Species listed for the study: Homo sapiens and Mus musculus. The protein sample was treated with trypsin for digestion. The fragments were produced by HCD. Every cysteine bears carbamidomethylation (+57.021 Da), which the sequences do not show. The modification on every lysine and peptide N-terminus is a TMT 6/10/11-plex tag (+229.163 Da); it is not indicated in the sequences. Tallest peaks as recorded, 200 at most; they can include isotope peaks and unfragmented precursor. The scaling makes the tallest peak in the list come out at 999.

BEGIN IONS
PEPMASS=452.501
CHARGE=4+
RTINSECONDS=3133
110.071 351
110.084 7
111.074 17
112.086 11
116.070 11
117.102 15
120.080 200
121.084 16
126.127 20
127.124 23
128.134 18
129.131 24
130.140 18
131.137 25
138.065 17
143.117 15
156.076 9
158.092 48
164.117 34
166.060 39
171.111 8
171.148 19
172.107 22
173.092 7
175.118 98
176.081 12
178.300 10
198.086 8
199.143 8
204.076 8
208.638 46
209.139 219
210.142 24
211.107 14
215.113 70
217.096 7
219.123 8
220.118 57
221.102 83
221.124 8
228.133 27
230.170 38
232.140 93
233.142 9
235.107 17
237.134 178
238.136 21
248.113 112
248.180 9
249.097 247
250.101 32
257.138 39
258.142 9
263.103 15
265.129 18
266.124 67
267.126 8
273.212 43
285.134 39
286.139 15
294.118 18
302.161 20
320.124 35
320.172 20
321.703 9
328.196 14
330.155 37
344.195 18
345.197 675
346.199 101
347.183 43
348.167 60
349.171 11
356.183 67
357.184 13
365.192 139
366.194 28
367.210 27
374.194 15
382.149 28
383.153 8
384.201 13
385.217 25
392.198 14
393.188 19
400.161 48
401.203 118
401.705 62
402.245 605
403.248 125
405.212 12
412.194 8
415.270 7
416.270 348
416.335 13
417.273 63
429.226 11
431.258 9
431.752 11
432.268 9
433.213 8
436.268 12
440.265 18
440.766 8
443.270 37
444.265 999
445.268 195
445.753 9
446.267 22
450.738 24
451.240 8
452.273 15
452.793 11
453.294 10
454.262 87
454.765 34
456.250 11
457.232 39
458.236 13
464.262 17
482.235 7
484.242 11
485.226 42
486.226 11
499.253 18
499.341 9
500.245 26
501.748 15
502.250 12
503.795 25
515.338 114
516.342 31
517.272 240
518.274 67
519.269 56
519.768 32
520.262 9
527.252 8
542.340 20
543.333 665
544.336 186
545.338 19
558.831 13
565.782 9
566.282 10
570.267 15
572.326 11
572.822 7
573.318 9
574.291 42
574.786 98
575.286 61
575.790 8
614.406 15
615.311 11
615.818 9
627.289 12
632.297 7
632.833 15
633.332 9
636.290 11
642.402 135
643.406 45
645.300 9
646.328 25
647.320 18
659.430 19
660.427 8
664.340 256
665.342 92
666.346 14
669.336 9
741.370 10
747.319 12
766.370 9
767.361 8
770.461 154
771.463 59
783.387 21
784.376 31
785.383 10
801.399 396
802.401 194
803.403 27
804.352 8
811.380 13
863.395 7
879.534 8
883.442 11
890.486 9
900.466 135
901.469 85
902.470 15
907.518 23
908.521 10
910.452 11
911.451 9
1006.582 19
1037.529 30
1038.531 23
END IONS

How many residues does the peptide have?
Peptide length = 14 residues.

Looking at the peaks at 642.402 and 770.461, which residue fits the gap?
The residue mass of glutamine (Q) is 128.059, which matches the gap of 128.059.

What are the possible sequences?
DVVVQHVHFDGLGR
Est. probability: 99%
Not ruled out: none close

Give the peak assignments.
175.118 [y1 +R] | 232.140 [y2 +G] | 402.245 [y4 +GL] | 517.272 [y5 +D] | 664.340 [y6 +F] | 801.399 [y7 +H] | 401.203 [y7^2] | 900.466 [y8 +V] | 450.738 [y8^2] | 1037.529 [y9 +H] | 519.269 [y9^2] | 632.833 [y11^2 +VQ] | 345.197 [b1 +D] | 444.265 [b2 +V] | 543.333 [b3 +V] | 642.402 [b4 +V] | 770.461 [b5 +Q] | 907.518 [b6 +H] | 454.262 [b6^2] | 1006.582 [b7 +V] | 503.795 [b7^2] | 572.326 [b8^2 +H] | 158.092 [y1-NH3] | 215.113 [y2-NH3] | 328.196 [y3-NH3] | 385.217 [y4-NH3] | 500.245 [y5-NH3] | 646.328 [y6-H2O] | 647.320 [y6-NH3] | 783.387 [y7-H2O] | 784.376 [y7-NH3] | 392.198 [y7-H2O^2] | 883.442 [y8-NH3] | 574.291 [y10-H2O^2] | 574.786 [y10-NH3^2] | 890.486 [b6-NH3] | 445.753 [b6-NH3^2] | 416.270 [a2] | 515.338 [a3] | 614.406 [a4] | 143.117 [internal GL-CO] | 171.111 [internal GL] | 171.148 [internal VV-CO] | 199.143 [internal VV] | 209.139 [internal HV-CO] | 228.133 [internal VQ] | 235.107 [internal FD-CO] | 237.134 [internal HV] | 257.138 [internal HF-CO] | 263.103 [internal FD] | 266.124 [internal QH] | 285.134 [internal HF] | 286.139 [internal DGL] | 320.124 [internal FDG] | 365.192 [internal VQH] | 374.194 [internal HVH] | 384.201 [internal VHF] | 400.161 [internal HFD] | 464.262 [internal VVQH] | 502.250 [internal QHVH] | 110.071 [Imm-H] | 112.086 [Imm-R-NH3] | 120.080 [Imm-F] | 230.170 [cleaved tag] | 126.127 [reporter] | 127.124 [reporter] | 128.134 [reporter] | 129.131 [reporter] | 130.140 [reporter] | 131.137 [reporter] | 111.074 [Imm-H isotope] | 121.084 [Imm-F isotope] | 210.142 [internal HV-CO isotope] | 233.142 [y2 isotope] | 238.136 [internal HV isotope] | 258.142 [internal HF-CO isotope] | 267.126 [internal QH isotope] | 346.199 [b1 isotope] | 366.194 [internal VQH isotope] | 401.705 [y7^2 isotope] | 403.248 [y4 isotope] | 417.273 [a2 isotope] | 445.268 [b2 isotope] | 446.267 [b2 2nd isotope] | 451.240 [y8^2 isotope] | 454.765 [b6^2 isotope] | 516.342 [a3 isotope] | 518.274 [y5 isotope] | 519.768 [y9^2 isotope] | 544.336 [b3 isotope] | 545.338 [b3 2nd isotope] | 575.286 [y10-NH3^2 isotope] | 575.790 [y10-NH3^2 2nd isotope] | 633.332 [y11^2 isotope] | 643.406 [b4 isotope] | 665.342 [y6 isotope] | 666.346 [y6 2nd isotope] | 771.463 [b5 isotope] | 785.383 [y7-NH3 isotope] | 802.401 [y7 isotope] | 803.403 [y7 2nd isotope] | 901.469 [y8 isotope] | 902.470 [y8 2nd isotope] | 908.521 [b6 isotope] | 1038.531 [y9 isotope]

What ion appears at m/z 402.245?
The ion at m/z 402.245 is y4, corresponding to the last 4 residues (GLGR), charge 1+.

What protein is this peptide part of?
Sorting and assembly machinery component 50 homolog (SAMM50, Q9Y512, Homo sapiens), residues 44 to 57; it is shared, with other genes numbering 1.

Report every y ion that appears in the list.
y1, y2, y4, y5, y6, y7, y8, y9 and y11.

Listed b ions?
b1, b2, b3, b4, b5, b6, b7 and b8.